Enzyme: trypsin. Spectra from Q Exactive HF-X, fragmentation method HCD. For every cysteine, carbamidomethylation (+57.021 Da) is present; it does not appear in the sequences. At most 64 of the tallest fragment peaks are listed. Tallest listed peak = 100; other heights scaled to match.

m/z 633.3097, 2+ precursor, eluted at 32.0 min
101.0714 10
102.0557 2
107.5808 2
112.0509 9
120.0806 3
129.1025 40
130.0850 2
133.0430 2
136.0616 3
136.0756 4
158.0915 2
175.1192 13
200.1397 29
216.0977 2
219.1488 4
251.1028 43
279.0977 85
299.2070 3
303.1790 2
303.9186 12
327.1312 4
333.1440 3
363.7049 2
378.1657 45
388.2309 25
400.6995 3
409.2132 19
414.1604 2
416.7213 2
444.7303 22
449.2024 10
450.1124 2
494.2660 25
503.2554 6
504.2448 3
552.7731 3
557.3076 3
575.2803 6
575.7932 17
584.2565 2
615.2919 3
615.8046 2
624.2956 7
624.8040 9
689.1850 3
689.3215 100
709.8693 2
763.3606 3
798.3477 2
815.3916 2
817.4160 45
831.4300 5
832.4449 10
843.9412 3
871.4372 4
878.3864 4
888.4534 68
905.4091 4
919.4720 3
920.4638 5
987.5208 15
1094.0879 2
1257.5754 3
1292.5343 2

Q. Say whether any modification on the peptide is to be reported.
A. None.

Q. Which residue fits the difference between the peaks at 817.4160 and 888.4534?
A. It works out to 71.0374, which fits alanine (A) (residue mass 71.0371).

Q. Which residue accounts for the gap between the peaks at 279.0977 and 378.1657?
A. Subtraction gives 99.0680, which matches the residue mass of valine (V) (99.0684).

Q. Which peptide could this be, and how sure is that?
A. DYVAKGEDVNR (firm, 99%)

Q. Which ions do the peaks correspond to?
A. 102.0557 -> Imm-E, 136.0756 -> Imm-Y, 158.0915 -> y1-NH3, 175.1192 -> y1, 200.1397 -> int. AK, 251.1028 -> a2, 279.0977 -> b2, 299.2070 -> int. VAK, 378.1657 -> b3, 388.2309 -> y3, 400.6995 -> y7-NH3^2, 409.2132 -> y7^2, 444.7303 -> y8^2, 449.2024 -> b4, 494.2660 -> y9^2, 503.2554 -> y4, 575.7932 -> y10^2, 689.3215 -> y6, 763.3606 -> b7, 817.4160 -> y7, 878.3864 -> b8, 888.4534 -> y8, 987.5208 -> y9

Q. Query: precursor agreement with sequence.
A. Theory gives m/z 633.3097; the error is then +0.1 ppm.